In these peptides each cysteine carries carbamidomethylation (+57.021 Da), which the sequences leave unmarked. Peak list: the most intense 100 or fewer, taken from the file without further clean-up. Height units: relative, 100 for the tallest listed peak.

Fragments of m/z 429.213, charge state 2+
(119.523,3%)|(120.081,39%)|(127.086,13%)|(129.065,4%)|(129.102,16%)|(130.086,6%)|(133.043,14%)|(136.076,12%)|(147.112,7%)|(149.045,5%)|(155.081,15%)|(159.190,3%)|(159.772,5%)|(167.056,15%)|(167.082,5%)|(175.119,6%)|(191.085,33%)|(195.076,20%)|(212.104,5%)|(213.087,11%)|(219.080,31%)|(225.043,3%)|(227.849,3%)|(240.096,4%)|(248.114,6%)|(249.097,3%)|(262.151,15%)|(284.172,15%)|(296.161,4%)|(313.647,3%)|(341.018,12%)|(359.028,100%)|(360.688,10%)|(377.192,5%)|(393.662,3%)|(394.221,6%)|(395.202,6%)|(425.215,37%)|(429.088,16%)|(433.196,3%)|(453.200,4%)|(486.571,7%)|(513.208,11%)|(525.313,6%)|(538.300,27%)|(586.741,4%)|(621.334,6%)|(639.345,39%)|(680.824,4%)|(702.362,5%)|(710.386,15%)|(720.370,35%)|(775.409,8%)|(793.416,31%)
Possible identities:
1. M[+15.9949]ATLYSR	99%
Share of listed intensity explained: 32%
Backbone bonds with an ion: 6 of 6
Protein match: Prostaglandin-H2 D-isomerase (PTGDS, P41222)
Residues: 145-151
Residues the ladder does not order: none
Fragment ions: 136.076 is immonium Y, 155.081 is b2-CH4SO, 175.119 is y1, 191.085 is a2, 219.080 is b2, 262.151 is y2, 425.215 is y3, 538.300 is y4, 621.334 is y5-H2O, 639.345 is y5, 710.386 is y6

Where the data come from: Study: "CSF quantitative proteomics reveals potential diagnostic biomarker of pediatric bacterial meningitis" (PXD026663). This one is from Homo sapiens. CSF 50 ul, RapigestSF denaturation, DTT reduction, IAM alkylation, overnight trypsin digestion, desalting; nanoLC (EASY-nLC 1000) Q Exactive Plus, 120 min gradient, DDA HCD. Conditions of this sample: material: cerebrospinal fluid. Proteolysis was carried out with trypsin. Fragments with a clear isotope pattern were recalculated as singly charged ions.